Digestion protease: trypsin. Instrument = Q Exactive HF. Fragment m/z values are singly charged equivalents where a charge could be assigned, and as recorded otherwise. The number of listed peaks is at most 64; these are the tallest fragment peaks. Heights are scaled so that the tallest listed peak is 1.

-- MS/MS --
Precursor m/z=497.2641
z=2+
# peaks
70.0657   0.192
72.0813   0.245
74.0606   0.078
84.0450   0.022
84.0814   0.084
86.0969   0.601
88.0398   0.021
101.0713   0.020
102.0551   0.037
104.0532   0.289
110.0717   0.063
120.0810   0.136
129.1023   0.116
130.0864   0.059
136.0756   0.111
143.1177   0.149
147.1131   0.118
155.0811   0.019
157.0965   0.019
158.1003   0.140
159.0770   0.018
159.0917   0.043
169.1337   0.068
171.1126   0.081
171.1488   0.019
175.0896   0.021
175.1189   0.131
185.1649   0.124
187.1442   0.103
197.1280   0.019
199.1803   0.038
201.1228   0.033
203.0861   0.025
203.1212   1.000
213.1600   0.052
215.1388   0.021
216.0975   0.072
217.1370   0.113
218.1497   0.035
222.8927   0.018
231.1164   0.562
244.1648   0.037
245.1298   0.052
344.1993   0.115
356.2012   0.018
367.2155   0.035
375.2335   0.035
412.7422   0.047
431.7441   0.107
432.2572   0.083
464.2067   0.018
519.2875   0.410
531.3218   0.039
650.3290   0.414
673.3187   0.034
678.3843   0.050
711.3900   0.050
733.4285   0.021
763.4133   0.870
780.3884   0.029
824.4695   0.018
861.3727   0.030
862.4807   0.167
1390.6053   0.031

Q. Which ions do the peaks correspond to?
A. 175.1189 (y1) | 375.2335 (y3) | 432.2572 (y4) | 519.2875 (y5) | 650.3290 (y6) | 763.4133 (y7) | 862.4807 (y8) | 431.7441 (y8^2) | 231.1164 (b2) | 344.1993 (b3) | 203.1212 (a2) | 143.1177 (GL-CO internal) | 171.1126 (GL internal) | 185.1649 (VL-CO internal) | 201.1228 (LS internal) | 213.1600 (VL internal) | 217.1370 (LM-CO internal) | 245.1298 (LM internal) | 72.0813 (V immonium) | 86.0969 (L/I immonium) | 104.0532 (M immonium)

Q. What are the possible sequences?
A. MVLMSGLSR (99%)

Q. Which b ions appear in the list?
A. b2 and b3.

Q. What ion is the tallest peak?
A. Peak at m/z 203.1212, assigned a2: the first 2 residues (MV), charge 1+, minus CO.

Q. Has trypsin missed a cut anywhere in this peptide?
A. No site was missed.

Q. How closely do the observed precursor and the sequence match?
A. The theoretical value, m/z 497.2646, yields a relative error of -1.1 ppm.